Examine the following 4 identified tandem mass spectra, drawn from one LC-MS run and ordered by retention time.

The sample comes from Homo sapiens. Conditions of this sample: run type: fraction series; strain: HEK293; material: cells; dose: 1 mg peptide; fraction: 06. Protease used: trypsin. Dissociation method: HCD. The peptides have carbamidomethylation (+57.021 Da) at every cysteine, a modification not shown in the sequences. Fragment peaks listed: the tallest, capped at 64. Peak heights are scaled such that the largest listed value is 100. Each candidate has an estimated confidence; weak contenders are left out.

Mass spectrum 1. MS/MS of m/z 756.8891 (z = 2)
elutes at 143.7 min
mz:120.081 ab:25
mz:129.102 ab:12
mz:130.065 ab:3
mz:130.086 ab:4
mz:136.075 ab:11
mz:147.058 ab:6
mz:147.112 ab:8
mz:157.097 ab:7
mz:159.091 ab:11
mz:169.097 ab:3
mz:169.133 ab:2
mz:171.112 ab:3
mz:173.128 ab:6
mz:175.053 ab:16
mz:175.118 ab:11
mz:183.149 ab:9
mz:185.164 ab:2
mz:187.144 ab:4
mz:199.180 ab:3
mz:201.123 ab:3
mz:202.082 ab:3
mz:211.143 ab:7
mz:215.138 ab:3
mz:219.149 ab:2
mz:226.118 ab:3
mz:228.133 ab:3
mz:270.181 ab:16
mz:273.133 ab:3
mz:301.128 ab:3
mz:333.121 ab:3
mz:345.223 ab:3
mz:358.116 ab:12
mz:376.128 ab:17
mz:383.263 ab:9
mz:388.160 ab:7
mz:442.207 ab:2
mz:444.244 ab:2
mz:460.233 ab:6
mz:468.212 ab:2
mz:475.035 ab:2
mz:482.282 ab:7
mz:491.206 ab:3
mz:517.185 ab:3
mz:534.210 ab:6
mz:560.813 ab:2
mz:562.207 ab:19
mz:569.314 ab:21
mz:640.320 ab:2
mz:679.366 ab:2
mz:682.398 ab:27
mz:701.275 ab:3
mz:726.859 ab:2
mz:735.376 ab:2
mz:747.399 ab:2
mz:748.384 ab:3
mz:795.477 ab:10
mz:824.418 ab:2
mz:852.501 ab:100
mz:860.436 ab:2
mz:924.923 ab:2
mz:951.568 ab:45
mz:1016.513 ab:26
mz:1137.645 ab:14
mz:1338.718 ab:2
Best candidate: [Carbamyl]-MSNWVGILSHGLR
Confidence in the match: confident, 99%
Matched peaks:
mz:120.081 ab:25 "unknown"
mz:129.102 ab:12 "int(VG-CO)"
mz:130.065 ab:3 "unknown"
mz:130.086 ab:4 "unknown"
mz:136.075 ab:11 "unknown"
mz:147.058 ab:6 "a1"
mz:147.112 ab:8 "unknown"
mz:157.097 ab:7 "int(VG)"
mz:159.091 ab:11 "immonium W"
mz:169.097 ab:3 "unknown"
mz:169.133 ab:2 "unknown"
mz:171.112 ab:3 "int(GI)"
mz:173.128 ab:6 "int(LS-CO)"
mz:175.053 ab:16 "b1"
mz:175.118 ab:11 "y1"
mz:183.149 ab:9 "unknown"
mz:185.164 ab:2 "unknown"
mz:187.144 ab:4 "unknown"
mz:199.180 ab:3 "unknown"
mz:201.123 ab:3 "int(LS)"
mz:202.082 ab:3 "int(SN)"
mz:211.143 ab:7 "unknown"
mz:215.138 ab:3 "unknown"
mz:219.149 ab:2 "unknown"
mz:226.118 ab:3 "unknown"
mz:228.133 ab:3 "unknown"
mz:270.181 ab:16 "int(VGI)"
mz:273.133 ab:3 "int(NW-CO)"
mz:301.128 ab:3 "int(NW)"
mz:333.121 ab:3 "unknown"
mz:345.223 ab:3 "y3"
mz:358.116 ab:12 "b3-H2O"
mz:376.128 ab:17 "b3"
mz:383.263 ab:9 "int(VGIL)"
mz:388.160 ab:7 "int(SNW)"
mz:442.207 ab:2 "unknown"
mz:444.244 ab:2 "unknown"
mz:460.233 ab:6 "unknown"
mz:468.212 ab:2 "unknown"
mz:475.035 ab:2 "unknown"
mz:482.282 ab:7 "y4"
mz:491.206 ab:3 "unknown"
mz:517.185 ab:3 "unknown"
mz:534.210 ab:6 "a4"
mz:560.813 ab:2 "y10-NH3++"
mz:562.207 ab:19 "b4"
mz:569.314 ab:21 "y5"
mz:640.320 ab:2 "unknown"
mz:679.366 ab:2 "unknown"
mz:682.398 ab:27 "y6"
mz:701.275 ab:3 "b6-NH3"
mz:726.859 ab:2 "unknown"
mz:735.376 ab:2 "unknown"
mz:747.399 ab:2 "unknown"
mz:748.384 ab:3 "parent-NH3++"
mz:795.477 ab:10 "y7"
mz:824.418 ab:2 "unknown"
mz:852.501 ab:100 "y8"
mz:860.436 ab:2 "unknown"
mz:924.923 ab:2 "unknown"
mz:951.568 ab:45 "y9"
mz:1016.513 ab:26 "unknown"
mz:1137.645 ab:14 "y10"
mz:1338.718 ab:2 "y12"

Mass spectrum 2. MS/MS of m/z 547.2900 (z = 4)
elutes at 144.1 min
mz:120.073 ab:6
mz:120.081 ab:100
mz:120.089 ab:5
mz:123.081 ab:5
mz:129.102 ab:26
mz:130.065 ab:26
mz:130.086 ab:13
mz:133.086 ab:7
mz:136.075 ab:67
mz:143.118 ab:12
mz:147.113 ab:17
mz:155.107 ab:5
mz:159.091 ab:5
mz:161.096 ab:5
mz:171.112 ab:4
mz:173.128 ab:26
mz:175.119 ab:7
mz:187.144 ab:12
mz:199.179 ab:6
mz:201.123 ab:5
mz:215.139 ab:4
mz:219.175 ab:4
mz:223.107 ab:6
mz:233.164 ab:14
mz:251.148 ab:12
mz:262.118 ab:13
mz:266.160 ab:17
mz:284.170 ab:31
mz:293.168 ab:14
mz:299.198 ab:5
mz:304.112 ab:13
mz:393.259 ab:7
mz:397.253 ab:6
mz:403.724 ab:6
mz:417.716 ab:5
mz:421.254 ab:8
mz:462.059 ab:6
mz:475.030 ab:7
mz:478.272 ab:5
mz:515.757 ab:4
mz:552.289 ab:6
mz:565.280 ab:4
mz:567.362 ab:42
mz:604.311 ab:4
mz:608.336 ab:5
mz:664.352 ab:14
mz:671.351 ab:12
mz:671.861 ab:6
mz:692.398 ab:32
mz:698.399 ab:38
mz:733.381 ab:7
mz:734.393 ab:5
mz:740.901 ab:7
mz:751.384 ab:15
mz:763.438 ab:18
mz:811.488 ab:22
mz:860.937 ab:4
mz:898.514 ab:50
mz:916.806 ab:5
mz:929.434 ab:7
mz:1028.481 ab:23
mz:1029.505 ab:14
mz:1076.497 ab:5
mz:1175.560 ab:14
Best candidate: VAIHGWSYGGFLSLMGLIHK
Confidence in the match: probable, 90%
Matched peaks:
mz:120.073 ab:6 "unknown"
mz:120.081 ab:100 "immonium F"
mz:120.089 ab:5 "unknown"
mz:123.081 ab:5 "unknown"
mz:129.102 ab:26 "y1-H2O"
mz:130.065 ab:26 "unknown"
mz:130.086 ab:13 "y1-NH3"
mz:133.086 ab:7 "unknown"
mz:136.075 ab:67 "immonium Y"
mz:143.118 ab:12 "a2"
mz:147.113 ab:17 "y1"
mz:155.107 ab:5 "unknown"
mz:159.091 ab:5 "immonium W"
mz:161.096 ab:5 "unknown"
mz:171.112 ab:4 "b2"
mz:173.128 ab:26 "int(LS-CO)"
mz:175.119 ab:7 "unknown"
mz:187.144 ab:12 "unknown"
mz:199.179 ab:6 "unknown"
mz:201.123 ab:5 "int(LS)"
mz:215.139 ab:4 "unknown"
mz:219.175 ab:4 "unknown"
mz:223.107 ab:6 "unknown"
mz:233.164 ab:14 "unknown"
mz:251.148 ab:12 "int(IH)"
mz:262.118 ab:13 "int(GGF)"
mz:266.160 ab:17 "y2-H2O"
mz:284.170 ab:31 "y2"
mz:293.168 ab:14 "unknown"
mz:299.198 ab:5 "unknown"
mz:304.112 ab:13 "unknown"
mz:393.259 ab:7 "a4"
mz:397.253 ab:6 "y3"
mz:403.724 ab:6 "unknown"
mz:417.716 ab:5 "unknown"
mz:421.254 ab:8 "b4"
mz:462.059 ab:6 "unknown"
mz:475.030 ab:7 "unknown"
mz:478.272 ab:5 "b5"
mz:515.757 ab:4 "unknown"
mz:552.289 ab:6 "unknown"
mz:565.280 ab:4 "unknown"
mz:567.362 ab:42 "y5"
mz:604.311 ab:4 "unknown"
mz:608.336 ab:5 "unknown"
mz:664.352 ab:14 "b6"
mz:671.351 ab:12 "unknown"
mz:671.861 ab:6 "unknown"
mz:692.398 ab:32 "unknown"
mz:698.399 ab:38 "y6"
mz:733.381 ab:7 "b7-H2O"
mz:734.393 ab:5 "unknown"
mz:740.901 ab:7 "unknown"
mz:751.384 ab:15 "b7"
mz:763.438 ab:18 "unknown"
mz:811.488 ab:22 "y7"
mz:860.937 ab:4 "unknown"
mz:898.514 ab:50 "y8"
mz:916.806 ab:5 "unknown"
mz:929.434 ab:7 "unknown"
mz:1028.481 ab:23 "b10"
mz:1029.505 ab:14 "unknown"
mz:1076.497 ab:5 "unknown"
mz:1175.560 ab:14 "b11"

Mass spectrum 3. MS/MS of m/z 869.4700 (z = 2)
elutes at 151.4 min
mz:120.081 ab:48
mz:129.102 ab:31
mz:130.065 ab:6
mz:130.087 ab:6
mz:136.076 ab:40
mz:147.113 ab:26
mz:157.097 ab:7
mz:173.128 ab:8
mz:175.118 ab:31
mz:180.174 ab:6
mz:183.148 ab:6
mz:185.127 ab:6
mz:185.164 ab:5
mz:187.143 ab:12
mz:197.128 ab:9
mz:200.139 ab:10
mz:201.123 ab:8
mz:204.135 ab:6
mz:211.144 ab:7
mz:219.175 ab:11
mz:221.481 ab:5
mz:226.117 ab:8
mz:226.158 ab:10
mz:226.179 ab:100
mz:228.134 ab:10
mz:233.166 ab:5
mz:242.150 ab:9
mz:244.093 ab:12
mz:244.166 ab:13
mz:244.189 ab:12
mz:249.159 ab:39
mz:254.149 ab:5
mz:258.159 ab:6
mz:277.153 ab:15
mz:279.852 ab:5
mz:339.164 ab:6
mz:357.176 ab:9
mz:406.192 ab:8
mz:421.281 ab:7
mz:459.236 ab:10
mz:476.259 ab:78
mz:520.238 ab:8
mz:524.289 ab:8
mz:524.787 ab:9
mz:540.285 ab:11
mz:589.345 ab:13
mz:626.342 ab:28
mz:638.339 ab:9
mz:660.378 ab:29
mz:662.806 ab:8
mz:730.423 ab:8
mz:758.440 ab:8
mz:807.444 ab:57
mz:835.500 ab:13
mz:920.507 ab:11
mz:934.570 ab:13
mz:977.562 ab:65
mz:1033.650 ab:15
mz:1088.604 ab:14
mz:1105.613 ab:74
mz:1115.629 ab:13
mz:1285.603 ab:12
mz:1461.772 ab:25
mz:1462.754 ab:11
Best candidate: YIQ[Deamidated]NLQGLFALPFGR
Confidence in the match: probable, 90%
Competing matches: YIQN[Deamidated]LQGLFALPFGR [unlikely, 5%]
Matched peaks, assuming the first:
mz:120.081 ab:48 "immonium F"
mz:129.102 ab:31 "unknown"
mz:130.065 ab:6 "unknown"
mz:130.087 ab:6 "unknown"
mz:136.076 ab:40 "immonium Y"
mz:147.113 ab:26 "unknown"
mz:157.097 ab:7 "unknown"
mz:173.128 ab:8 "unknown"
mz:175.118 ab:31 "y1"
mz:180.174 ab:6 "unknown"
mz:183.148 ab:6 "int(LP-CO)"
mz:185.127 ab:6 "int(AL)"
mz:185.164 ab:5 "unknown"
mz:187.143 ab:12 "unknown"
mz:197.128 ab:9 "unknown"
mz:200.139 ab:10 "int(NL-CO)"
mz:201.123 ab:8 "unknown"
mz:204.135 ab:6 "unknown"
mz:211.144 ab:7 "int(LP)"
mz:219.175 ab:11 "unknown"
mz:221.481 ab:5 "unknown"
mz:226.117 ab:8 "unknown"
mz:226.158 ab:10 "unknown"
mz:226.179 ab:100 "unknown"
mz:228.134 ab:10 "int(NL)"
mz:233.166 ab:5 "unknown"
mz:242.150 ab:9 "int(LQ)"
mz:244.093 ab:12 "int(Q[Deamidated]N)"
mz:244.166 ab:13 "unknown"
mz:244.189 ab:12 "unknown"
mz:249.159 ab:39 "a2"
mz:254.149 ab:5 "unknown"
mz:258.159 ab:6 "unknown"
mz:277.153 ab:15 "b2"
mz:279.852 ab:5 "unknown"
mz:339.164 ab:6 "unknown"
mz:357.176 ab:9 "int(IQ[Deamidated]N)"
mz:406.192 ab:8 "b3"
mz:421.281 ab:7 "unknown"
mz:459.236 ab:10 "y4-NH3"
mz:476.259 ab:78 "y4"
mz:520.238 ab:8 "b4"
mz:524.289 ab:8 "unknown"
mz:524.787 ab:9 "unknown"
mz:540.285 ab:11 "unknown"
mz:589.345 ab:13 "y5"
mz:626.342 ab:28 "unknown"
mz:638.339 ab:9 "unknown"
mz:660.378 ab:29 "y6"
mz:662.806 ab:8 "unknown"
mz:730.423 ab:8 "unknown"
mz:758.440 ab:8 "unknown"
mz:807.444 ab:57 "y7"
mz:835.500 ab:13 "unknown"
mz:920.507 ab:11 "unknown"
mz:934.570 ab:13 "unknown"
mz:977.562 ab:65 "y9"
mz:1033.650 ab:15 "unknown"
mz:1088.604 ab:14 "unknown"
mz:1105.613 ab:74 "y10"
mz:1115.629 ab:13 "unknown"
mz:1285.603 ab:12 "unknown"
mz:1461.772 ab:25 "y13"
mz:1462.754 ab:11 "unknown"

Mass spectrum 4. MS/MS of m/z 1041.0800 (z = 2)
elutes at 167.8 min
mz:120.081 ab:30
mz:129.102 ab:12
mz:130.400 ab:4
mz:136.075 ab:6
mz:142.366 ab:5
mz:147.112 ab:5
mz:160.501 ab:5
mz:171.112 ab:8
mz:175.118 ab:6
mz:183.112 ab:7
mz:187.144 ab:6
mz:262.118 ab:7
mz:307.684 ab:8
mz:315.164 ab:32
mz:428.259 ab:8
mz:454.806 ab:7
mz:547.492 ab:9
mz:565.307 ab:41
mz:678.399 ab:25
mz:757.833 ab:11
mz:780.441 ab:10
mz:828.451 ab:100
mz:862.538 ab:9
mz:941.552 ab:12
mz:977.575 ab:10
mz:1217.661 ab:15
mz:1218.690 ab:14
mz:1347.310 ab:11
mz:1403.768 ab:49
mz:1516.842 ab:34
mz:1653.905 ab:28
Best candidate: [Carbamyl]-SLAIHLWYLLPPTASISR
Confidence in the match: probable, 90%
Matched peaks:
mz:120.081 ab:30 "unknown"
mz:129.102 ab:12 "unknown"
mz:130.400 ab:4 "unknown"
mz:136.075 ab:6 "immonium Y"
mz:142.366 ab:5 "unknown"
mz:147.112 ab:5 "unknown"
mz:160.501 ab:5 "unknown"
mz:171.112 ab:8 "unknown"
mz:175.118 ab:6 "y1"
mz:183.112 ab:7 "unknown"
mz:187.144 ab:6 "unknown"
mz:262.118 ab:7 "unknown"
mz:307.684 ab:8 "unknown"
mz:315.164 ab:32 "b3"
mz:428.259 ab:8 "unknown"
mz:454.806 ab:7 "unknown"
mz:547.492 ab:9 "unknown"
mz:565.307 ab:41 "b5"
mz:678.399 ab:25 "b6"
mz:757.833 ab:11 "unknown"
mz:780.441 ab:10 "unknown"
mz:828.451 ab:100 "y8"
mz:862.538 ab:9 "unknown"
mz:941.552 ab:12 "y9"
mz:977.575 ab:10 "unknown"
mz:1217.661 ab:15 "unknown"
mz:1218.690 ab:14 "unknown"
mz:1347.310 ab:11 "unknown"
mz:1403.768 ab:49 "y12"
mz:1516.842 ab:34 "y13"
mz:1653.905 ab:28 "y14"